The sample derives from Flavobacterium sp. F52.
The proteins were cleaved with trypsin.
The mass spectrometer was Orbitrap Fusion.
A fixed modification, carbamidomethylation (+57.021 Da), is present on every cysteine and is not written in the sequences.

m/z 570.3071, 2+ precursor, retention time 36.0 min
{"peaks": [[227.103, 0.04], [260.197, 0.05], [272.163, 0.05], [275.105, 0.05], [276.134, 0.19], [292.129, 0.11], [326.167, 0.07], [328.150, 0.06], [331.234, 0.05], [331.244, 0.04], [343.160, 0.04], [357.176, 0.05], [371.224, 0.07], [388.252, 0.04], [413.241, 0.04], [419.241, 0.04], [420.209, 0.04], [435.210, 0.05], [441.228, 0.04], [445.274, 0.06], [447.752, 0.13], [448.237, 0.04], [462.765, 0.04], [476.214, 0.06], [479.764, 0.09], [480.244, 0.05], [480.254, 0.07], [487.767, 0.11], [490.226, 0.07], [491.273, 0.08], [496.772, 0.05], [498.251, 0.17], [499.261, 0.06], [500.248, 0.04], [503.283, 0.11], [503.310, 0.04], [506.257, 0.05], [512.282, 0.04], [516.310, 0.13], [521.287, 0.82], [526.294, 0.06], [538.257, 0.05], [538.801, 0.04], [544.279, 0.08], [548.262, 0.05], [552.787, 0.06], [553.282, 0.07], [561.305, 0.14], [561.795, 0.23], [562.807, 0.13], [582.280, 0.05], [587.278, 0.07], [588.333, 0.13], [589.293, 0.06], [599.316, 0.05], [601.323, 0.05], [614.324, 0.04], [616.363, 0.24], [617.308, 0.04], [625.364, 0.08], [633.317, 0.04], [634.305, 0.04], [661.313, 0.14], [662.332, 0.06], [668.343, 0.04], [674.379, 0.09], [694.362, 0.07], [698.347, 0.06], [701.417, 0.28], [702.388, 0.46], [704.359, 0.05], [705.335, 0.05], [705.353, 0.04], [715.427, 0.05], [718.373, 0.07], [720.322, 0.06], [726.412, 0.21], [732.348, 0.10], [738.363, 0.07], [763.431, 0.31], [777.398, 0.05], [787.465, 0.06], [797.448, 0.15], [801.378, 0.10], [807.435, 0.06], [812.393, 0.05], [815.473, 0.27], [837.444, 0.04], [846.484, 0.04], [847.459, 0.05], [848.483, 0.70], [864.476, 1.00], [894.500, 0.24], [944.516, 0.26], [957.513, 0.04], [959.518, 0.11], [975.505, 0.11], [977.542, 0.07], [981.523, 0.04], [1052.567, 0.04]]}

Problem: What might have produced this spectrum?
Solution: FQTFIDQLK
Confidence in the match: near certain, 99%

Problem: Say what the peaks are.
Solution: 260.197 (y2), 388.252 (y3), 503.283 (y4), 616.363 (y5), 763.431 (y6), 864.476 (y7), 496.772 (y8^2), 276.134 (b2), 371.224 (y3-17), 846.484 (y7-18), 847.459 (y7-17), 487.767 (y8-18^2), 975.505 (b8-18), 561.305 (prec-18^2), 561.795 (prec-17^2), 357.176 (internal IDQ)